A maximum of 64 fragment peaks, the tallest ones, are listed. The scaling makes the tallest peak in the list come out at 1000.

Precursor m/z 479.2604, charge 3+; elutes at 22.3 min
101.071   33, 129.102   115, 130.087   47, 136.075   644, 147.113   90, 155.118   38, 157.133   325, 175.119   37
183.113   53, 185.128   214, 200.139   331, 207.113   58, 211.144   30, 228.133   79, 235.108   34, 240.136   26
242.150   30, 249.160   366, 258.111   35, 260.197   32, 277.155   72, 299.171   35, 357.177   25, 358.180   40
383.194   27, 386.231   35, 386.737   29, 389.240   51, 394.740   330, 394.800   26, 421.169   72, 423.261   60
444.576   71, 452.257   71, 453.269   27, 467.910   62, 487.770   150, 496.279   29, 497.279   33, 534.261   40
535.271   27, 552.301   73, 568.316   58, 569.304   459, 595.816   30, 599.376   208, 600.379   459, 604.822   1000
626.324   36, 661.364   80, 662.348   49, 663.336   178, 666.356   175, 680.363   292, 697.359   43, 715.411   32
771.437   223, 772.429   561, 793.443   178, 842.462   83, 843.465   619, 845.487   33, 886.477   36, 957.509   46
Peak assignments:
  175.119 y1
  394.740 y7++
  452.257 y8++
  487.770 y9++
  569.304 y10++
  604.822 y11++
  661.364 y12++
  228.133 b2
  299.171 b3
  771.437 y7-NH3
  386.231 y7-NH3++
  886.477 y8-NH3
  957.509 y9-NH3
  595.816 y11-H2O++
  200.139 a2
  207.113 int AY-CO
  235.108 int AY
  421.169 int AYAD
  136.075 immonium Y
Putative peptide: NLAYADGLRVSTR - high, 99%
Formula: C61H102N20O20
Explained intensity: 42%
Cleavages seen: 7 of 12
From protein: Uncharacterized protein (Amuc_1656, B2UM31)
Species: Akkermansia muciniphila
Neutral mass: 1434.759 Da
Likely also present: IAGDPLLEK (2+), giving y1 147.113, b2 185.128, b3 242.150, b4 357.177, y3 389.240, y5 599.376, y8 842.462

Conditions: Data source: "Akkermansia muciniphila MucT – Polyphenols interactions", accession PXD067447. Organism(s): Akkermansia muciniphila ATCC BAA-835. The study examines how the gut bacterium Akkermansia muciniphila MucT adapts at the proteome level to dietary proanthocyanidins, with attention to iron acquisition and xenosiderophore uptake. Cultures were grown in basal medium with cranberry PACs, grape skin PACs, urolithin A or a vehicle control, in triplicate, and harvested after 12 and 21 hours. The digesting enzyme was trypsin. Spectra from Orbitrap Exploris 480, fragmentation method HCD.